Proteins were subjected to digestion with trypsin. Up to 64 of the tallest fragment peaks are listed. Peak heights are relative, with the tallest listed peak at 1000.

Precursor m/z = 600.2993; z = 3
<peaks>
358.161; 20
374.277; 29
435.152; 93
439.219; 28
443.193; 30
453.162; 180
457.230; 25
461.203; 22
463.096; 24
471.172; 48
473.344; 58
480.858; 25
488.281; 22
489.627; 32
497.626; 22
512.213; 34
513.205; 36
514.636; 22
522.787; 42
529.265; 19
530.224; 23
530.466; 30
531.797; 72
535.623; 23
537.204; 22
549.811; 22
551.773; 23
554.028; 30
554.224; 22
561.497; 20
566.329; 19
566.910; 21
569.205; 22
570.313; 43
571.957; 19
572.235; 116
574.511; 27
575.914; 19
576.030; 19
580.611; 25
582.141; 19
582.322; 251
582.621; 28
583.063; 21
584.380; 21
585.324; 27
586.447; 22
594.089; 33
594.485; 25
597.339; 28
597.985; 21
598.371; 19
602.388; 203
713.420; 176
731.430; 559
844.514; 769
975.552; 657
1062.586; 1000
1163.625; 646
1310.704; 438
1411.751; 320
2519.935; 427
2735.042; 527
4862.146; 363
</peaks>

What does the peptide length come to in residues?
A total of 15 residues.

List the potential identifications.
  EEETFTSMIEEVVKK [secure]

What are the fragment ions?
358.161 (internal EEV), 374.277 (y3), 457.230 (internal EEVV), 471.172 (b4-H2O), 473.344 (y4), 488.281 (y8²⁺), 522.787 (y9-H2O²⁺), 531.797 (y9²⁺), 582.322 (y10²⁺), 584.380 (y5-H2O), 602.388 (y5), 713.420 (y6-H2O), 731.430 (y6), 844.514 (y7), 975.552 (y8), 1062.586 (y9), 1163.625 (y10), 1310.704 (y11), 1411.751 (y12)